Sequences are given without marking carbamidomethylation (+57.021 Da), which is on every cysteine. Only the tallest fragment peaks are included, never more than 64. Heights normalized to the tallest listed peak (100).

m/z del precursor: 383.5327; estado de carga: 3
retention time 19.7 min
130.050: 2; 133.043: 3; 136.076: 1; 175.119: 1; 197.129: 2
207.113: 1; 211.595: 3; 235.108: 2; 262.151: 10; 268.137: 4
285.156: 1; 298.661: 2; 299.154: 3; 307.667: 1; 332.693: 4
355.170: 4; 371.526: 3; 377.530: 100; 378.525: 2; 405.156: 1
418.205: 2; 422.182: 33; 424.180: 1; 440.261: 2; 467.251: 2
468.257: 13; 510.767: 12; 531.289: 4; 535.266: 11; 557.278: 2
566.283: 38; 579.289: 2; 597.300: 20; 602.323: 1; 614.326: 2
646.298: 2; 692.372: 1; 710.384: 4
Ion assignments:
  133.043 C(cam) immonium
  175.119 y1
  211.595 y3²⁺
  262.151 y2
  268.137 y4²⁺
  298.661 b5-H2O²⁺
  299.154 b5-NH3²⁺
  307.667 b5²⁺
  355.170 b3-NH3
  377.530 prec-H2O³⁺
  405.156 y3-NH3
  422.182 y3
  467.251 y7²⁺
  468.257 b4-NH3
  510.767 y8²⁺
  535.266 y4
  597.300 b5-NH3
  614.326 b5
  646.298 y5-H2O
  710.384 b6-NH3
Proposed sequence: QSRLELCSR
Assignment confidence: high
Modifications: only the fixed ones; Precursor mass error: -0.5 ppm; Bonds covered: 6 of 8

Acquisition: Experimental condition: run type: standard. Fragmentation type: HCD. No biological sample was used; the peptides were synthesised.